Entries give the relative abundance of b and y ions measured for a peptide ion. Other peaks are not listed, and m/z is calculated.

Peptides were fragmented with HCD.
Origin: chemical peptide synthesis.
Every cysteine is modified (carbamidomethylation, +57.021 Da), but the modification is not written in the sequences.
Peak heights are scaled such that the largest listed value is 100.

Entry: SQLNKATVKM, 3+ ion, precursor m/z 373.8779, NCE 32
150.058 57 y1
216.098 72 b2
278.153 100 y2
329.182 5 b3
339.204 19 y6²⁺
377.222 21 y3
396.226 18 y7²⁺
452.768 14 y8²⁺
478.269 31 y4
549.307 36 y5
677.401 25 y6
791.444 18 y7

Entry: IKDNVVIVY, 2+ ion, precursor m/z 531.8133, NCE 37
182.081 100 y1
242.186 7 b2
281.150 44 y2
285.666 2 b5²⁺
335.200 1 b6²⁺
357.213 9 b3
394.234 1 y3
471.256 8 b4
570.325 47 b5
669.393 69 b6
782.477 37 b7
881.545 4 b8

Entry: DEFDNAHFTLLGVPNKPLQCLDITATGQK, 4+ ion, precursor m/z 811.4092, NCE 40
147.113 93 y1
245.077 100 b2
275.171 26 y2
332.193 69 y3
433.241 92 y4
504.278 55 y5
605.325 76 y6
692.252 15 b6
718.409 33 y7
786.924 14 y14²⁺
829.311 41 b7
833.436 43 y8
892.472 38 y16²⁺
946.520 21 y9
976.380 27 b8
1077.427 45 b9
1106.551 31 y10
1360.617 33 b12
1444.746 40 y13

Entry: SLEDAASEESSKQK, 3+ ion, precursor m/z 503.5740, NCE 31
147.113 16 y1
201.123 47 b2
275.171 6 y2
289.169 1 y5²⁺
330.166 2 b3
353.690 2 y6²⁺
403.266 3 y3
418.211 5 y7²⁺
461.727 19 y8²⁺
490.298 5 y4
497.246 24 y9²⁺
516.230 2 b5
532.765 29 y10²⁺
577.330 14 y5
587.267 2 b6
590.278 44 y11²⁺
654.799 100 y12²⁺
706.373 16 y6
711.341 7 y13²⁺
835.416 13 y7
922.448 29 y8
993.485 11 y9
1064.522 4 y10

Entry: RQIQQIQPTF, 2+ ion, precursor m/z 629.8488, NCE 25
166.086 2 y1
267.134 7 y2
285.167 1 b2
327.688 4 b5²⁺
364.187 60 y3
384.230 5 b6²⁺
398.251 2 b3
448.259 5 b7²⁺
492.245 5 y4
496.785 2 b8²⁺
526.310 5 b4
547.309 3 b9²⁺
654.368 10 b5
733.388 1 y6
767.452 19 b6
861.446 1 y7
895.511 100 b7
1093.611 1 b9